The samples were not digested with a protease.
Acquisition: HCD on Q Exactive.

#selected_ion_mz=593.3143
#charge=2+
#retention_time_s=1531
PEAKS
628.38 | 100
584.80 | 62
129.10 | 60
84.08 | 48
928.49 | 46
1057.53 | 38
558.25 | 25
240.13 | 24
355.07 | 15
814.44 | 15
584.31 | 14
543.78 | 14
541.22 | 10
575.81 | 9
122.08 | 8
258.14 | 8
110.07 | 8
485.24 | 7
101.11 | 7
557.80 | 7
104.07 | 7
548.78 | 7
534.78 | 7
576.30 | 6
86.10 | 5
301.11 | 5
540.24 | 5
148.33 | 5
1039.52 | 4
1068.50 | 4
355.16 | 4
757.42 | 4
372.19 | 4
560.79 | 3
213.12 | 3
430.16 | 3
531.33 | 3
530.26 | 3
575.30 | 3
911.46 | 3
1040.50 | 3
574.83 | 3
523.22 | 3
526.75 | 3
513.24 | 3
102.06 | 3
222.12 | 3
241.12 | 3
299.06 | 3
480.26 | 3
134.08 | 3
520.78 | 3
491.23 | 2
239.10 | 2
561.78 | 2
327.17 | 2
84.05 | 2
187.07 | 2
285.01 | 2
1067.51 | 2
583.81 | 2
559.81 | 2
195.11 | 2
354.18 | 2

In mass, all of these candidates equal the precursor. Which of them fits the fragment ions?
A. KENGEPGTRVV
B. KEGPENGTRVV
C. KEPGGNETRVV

Answer: A

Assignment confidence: 0.99
Ions assigned: 84.05 = E-H2O immonium, 84.08 = K-NH3 immonium, 101.11 = a1, 102.06 = E immonium, 187.07 = internal-GE, 240.13 = b2-H2O, 241.12 = b2-NH3, 258.14 = b2, 301.11 = internal-ENG, 354.18 = b3-H2O, 355.16 = b3-NH3, 372.19 = b3, 430.16 = internal-ENGE, 485.24 = b9^2, 530.26 = a5, 531.33 = y5, 534.78 = b10^2, 540.24 = b5-H2O, 541.22 = b5-NH3, 558.25 = b5, 584.31 = parent-H2O^2, 584.80 = parent-NH3^2, 628.38 = y6, 757.42 = y7, 814.44 = y8, 911.46 = y9-NH3, 928.49 = y9, 1039.52 = y10-H2O, 1040.50 = y10-NH3, 1057.53 = y10